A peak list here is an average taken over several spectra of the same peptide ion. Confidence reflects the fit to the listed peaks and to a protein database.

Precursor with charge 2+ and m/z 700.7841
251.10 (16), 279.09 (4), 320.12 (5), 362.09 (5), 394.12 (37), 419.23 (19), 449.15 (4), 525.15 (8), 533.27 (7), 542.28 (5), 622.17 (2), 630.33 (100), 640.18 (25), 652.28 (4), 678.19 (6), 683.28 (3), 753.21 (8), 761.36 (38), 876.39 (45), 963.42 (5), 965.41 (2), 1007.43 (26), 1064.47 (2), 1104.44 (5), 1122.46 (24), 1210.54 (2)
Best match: DYDMDMPNPFR (secure)
Theoretical neutral mass: 1399.5537 Da; Backbone bonds with an ion: 7 of 10; Residues the ladder does not order: D1-Y2, P9-R11
Explained peaks: a2 = 251.10 | b2 = 279.09 | b3 = 394.12 | y3 = 419.23 | b4 = 525.15 | y4 = 533.27 | b5-H2O = 622.17 | y5 = 630.33 | b5 = 640.18 | b6-H2O = 753.21 | y6 = 761.36 | y7 = 876.39 | y8 = 1007.43 | y9-H2O = 1104.44

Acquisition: The sample under study is from Zea mays. The data were collected using CID fragmentation.